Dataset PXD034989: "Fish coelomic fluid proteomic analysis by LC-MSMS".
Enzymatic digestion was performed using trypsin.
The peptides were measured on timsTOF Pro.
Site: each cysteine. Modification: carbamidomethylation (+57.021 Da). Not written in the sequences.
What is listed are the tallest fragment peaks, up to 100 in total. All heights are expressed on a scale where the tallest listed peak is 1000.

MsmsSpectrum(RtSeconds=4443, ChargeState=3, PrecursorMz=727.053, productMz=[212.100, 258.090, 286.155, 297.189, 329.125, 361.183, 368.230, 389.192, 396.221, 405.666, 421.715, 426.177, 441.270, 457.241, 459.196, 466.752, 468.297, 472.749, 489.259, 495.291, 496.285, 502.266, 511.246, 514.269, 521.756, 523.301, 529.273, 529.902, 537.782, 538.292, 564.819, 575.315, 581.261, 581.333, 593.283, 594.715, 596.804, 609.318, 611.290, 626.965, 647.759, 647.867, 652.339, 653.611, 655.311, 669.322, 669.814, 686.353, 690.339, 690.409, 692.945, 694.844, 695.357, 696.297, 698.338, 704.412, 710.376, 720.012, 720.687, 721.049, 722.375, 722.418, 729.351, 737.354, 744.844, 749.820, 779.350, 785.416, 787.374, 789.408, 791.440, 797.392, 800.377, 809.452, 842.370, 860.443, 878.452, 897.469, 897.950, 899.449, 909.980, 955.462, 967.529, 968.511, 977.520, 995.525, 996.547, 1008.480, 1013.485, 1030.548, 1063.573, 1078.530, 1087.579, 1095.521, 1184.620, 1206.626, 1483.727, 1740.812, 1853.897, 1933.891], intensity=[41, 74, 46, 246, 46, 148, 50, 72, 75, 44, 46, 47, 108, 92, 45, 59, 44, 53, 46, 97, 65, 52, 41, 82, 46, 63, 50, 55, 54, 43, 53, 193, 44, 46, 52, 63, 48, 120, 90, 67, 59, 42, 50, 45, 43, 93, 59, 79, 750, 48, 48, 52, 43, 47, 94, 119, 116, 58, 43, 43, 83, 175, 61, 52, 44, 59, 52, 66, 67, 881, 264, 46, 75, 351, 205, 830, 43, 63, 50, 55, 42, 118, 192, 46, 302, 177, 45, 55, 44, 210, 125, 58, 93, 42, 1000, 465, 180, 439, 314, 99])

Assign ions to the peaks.
361.18 [y3 +GER], 575.32 [y5 +TL], 690.34 [y6 +D], 789.41 [y7 +V], 860.44 [y8 +A], 1030.55 [y10 +GL], 1087.58 [y11 +G], 1184.62 [y12 +P], 897.95 [y17^2], 722.42 [b7], 809.45 [b8 +S], 995.53 [b9 +W], 1206.63 [b12 +PGG], 909.98 [b18^2], 286.16 [y2-H2O], 457.24 [y4-NH3], 421.72 [y8-H2O^2], 704.41 [b7-H2O], 791.44 [b8-H2O], 396.22 [b8-H2O^2], 977.52 [b9-H2O], 489.26 [b9-H2O^2], 537.78 [b10-H2O^2], 967.53 [a9], 721.05 [precursor-H2O^3], 495.29 [int(PGGLAV)]

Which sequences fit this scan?
VVVSHSLSWPGGLAVDTLGER
Probability: 99%

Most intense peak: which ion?
Assignment for m/z 1184.620: y12, i.e. the last 12 residues (PGGLAVDTLGER), charge 1+.

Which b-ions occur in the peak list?
b7, b8, b9, b12 and b18.